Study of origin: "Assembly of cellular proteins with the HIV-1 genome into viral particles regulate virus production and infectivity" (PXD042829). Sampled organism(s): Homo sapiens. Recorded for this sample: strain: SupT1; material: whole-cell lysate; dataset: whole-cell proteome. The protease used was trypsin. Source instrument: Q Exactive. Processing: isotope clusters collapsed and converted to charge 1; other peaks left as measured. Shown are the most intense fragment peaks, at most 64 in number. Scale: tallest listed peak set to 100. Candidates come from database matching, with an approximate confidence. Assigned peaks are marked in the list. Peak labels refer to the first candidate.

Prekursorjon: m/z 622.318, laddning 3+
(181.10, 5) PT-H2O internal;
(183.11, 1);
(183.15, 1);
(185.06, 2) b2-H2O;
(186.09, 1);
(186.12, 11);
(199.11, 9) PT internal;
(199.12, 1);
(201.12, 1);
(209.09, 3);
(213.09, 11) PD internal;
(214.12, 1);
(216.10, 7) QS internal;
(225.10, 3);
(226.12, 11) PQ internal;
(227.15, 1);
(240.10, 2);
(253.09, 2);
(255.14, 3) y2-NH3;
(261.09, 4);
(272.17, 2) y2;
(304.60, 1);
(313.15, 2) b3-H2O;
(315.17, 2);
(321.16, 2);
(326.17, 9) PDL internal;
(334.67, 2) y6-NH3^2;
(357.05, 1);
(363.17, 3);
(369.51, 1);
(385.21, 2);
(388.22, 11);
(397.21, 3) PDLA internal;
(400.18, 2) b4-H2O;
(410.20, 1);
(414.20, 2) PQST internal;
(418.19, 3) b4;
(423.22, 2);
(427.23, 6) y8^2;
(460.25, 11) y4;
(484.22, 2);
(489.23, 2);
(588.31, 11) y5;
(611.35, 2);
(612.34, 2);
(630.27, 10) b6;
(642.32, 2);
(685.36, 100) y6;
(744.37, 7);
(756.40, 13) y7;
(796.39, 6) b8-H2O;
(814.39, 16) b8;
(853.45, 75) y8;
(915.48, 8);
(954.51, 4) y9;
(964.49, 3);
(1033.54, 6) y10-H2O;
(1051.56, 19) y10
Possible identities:
#1 SDKSPDLAPTPAPQSTPR: 99%
PTMs: none
Calculated monoisotopic mass: 1863.9327 Da
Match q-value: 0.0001
Protein's organism: Homo sapiens
Measured neutral mass: 1863.932 Da
Residues whose order the peaks leave open: S1-S4, P5-D6, L7-A8, S15-T16, P17-R18